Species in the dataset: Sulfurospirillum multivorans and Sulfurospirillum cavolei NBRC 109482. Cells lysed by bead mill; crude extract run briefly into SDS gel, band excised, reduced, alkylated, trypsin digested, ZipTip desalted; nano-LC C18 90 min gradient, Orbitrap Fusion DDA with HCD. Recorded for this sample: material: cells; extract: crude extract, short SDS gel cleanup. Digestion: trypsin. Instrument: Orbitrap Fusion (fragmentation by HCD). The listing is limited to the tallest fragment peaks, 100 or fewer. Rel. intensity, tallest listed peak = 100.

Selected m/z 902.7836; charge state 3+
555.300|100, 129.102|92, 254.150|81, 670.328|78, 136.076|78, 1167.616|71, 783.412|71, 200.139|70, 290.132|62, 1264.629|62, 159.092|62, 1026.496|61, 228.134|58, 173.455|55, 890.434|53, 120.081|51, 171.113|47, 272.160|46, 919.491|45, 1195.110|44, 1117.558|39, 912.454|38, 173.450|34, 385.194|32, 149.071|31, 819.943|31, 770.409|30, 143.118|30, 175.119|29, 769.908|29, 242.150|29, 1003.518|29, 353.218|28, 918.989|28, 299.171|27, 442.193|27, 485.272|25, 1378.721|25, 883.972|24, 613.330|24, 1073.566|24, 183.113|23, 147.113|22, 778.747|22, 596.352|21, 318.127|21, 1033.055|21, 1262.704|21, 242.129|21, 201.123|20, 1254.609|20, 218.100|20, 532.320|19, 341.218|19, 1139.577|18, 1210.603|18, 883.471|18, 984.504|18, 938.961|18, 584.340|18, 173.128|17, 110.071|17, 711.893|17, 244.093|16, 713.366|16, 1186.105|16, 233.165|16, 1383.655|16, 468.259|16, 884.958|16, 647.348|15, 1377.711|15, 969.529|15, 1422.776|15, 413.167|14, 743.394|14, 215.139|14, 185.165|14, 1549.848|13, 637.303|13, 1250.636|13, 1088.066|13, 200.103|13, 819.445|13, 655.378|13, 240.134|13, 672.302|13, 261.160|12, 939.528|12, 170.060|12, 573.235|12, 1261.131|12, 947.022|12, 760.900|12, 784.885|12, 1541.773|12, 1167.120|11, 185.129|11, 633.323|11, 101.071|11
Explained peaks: 175.119 is y1, 385.194 is y3, 555.300 is y5, 670.328 is y6, 783.412 is y7, 912.454 is y8, 1026.496 is y9, 1139.577 is y10, 1254.609 is y11, 1383.655 is y12, 938.961 is y17^2, 1195.110 is y22^2, 318.127 is b2, 1210.603 is b11, 1186.105 is y22-H2O^2, 290.132 is a2, 228.134 is internal-GIG, 101.071 is imm(Q), 110.071 is imm(H), 159.092 is imm(W)
Match: WMSQALIHSGVIEDLNELDGIGH[+15.9949]R
Confidence: likely
Measured neutral mass: 2705.329 Da